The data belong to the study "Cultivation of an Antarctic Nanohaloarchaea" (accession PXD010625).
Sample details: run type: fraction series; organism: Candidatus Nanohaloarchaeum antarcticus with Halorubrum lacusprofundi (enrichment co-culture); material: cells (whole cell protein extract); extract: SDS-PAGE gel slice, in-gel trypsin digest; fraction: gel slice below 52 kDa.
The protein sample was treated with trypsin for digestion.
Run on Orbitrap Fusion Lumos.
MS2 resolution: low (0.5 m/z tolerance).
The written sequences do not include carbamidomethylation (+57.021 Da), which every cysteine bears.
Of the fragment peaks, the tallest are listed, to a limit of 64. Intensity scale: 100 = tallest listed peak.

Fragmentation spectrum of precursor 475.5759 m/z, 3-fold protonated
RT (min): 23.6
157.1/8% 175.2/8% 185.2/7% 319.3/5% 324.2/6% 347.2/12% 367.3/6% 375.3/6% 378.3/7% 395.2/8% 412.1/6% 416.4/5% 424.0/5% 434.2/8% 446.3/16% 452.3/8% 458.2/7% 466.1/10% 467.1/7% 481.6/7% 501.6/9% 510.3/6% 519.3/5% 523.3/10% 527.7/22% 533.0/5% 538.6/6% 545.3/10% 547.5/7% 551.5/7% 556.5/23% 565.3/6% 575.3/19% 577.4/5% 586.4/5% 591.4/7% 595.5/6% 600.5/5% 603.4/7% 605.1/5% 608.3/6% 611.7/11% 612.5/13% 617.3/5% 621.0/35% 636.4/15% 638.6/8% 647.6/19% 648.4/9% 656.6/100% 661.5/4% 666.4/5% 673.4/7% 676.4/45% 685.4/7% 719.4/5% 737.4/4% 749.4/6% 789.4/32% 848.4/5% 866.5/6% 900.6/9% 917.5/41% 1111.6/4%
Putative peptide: IAEGHQITEVGDR [0.99]
Modified residues: none; Elemental formula: C59H97N19O22; Monoisotopic mass: 1423.7056 Da; Precursor mass error: +0.2 ppm; Share of listed intensity explained: 56%; Backbone bonds with an ion: 11 of 12; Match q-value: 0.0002; Precursor neutral mass: 1423.706 Da; Residues the ladder does not order: G11-D12
Identified fragments: 175.2 y1, 185.2 b2, 347.2 y3, 375.3 b7²⁺, 395.2 y7²⁺, 446.3 y4, 527.7 y9²⁺, 556.5 y10²⁺, 575.3 y5, 621.0 y11²⁺, 636.4 b6, 656.6 y12²⁺, 676.4 y6, 749.4 b7, 789.4 y7, 900.6 y8-NH3, 917.5 y8, 1111.6 y10